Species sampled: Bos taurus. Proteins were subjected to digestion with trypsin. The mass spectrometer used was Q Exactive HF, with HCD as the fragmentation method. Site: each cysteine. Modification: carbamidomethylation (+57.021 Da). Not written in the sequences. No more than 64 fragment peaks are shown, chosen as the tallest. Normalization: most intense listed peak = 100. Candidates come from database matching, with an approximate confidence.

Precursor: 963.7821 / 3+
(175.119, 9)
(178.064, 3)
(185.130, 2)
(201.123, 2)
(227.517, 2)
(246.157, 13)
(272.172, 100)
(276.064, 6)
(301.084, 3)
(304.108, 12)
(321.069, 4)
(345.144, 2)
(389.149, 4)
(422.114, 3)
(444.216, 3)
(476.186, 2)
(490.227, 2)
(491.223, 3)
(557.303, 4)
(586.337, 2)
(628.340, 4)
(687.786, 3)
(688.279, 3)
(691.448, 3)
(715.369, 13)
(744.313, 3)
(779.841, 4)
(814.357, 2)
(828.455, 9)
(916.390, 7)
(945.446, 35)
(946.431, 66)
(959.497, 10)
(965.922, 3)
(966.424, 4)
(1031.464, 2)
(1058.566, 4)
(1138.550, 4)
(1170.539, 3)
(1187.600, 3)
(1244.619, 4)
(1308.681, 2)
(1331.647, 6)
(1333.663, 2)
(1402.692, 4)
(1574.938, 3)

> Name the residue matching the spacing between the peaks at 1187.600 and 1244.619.
Gap 57.019: glycine (G), residue mass 57.021.

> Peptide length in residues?
Its length is 26 residues.

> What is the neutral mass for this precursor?
Neutral mass = 3 × (m/z − 1.00728) = 2888.324 Da.

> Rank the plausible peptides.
{"CDLSYLHTSHCLASGEVMISALGDPR": 0.99}

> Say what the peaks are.
y(2) 272.172
y(7) 715.369
y(9) 959.497
y(8) 828.455
y(1) 175.119
b(16) 2+ 916.390
b(2) 276.064
y(13) 1331.647
b(17) 2+ iso1 966.424
y(6) 628.340
y(10) 1058.566
b(13) 2+ 779.841
y(5) 557.303
b(3) 389.149
y(14) 1402.692
y(12) 1244.619
b(17) 2+ 965.922
y(4) 444.216
b(12) 2+ 744.313
y(11) 1187.600
b(11) 2+ 687.786
int. LS 201.123
b(4) 476.186
b(14)-H2O 2+ 814.357

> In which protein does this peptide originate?
Methanethiol oxidase (SELENBP1, Q2KJ32), residues 131 to 156.

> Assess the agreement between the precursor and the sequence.
Calculation gives m/z 963.7825, hence an error of -0.4 ppm.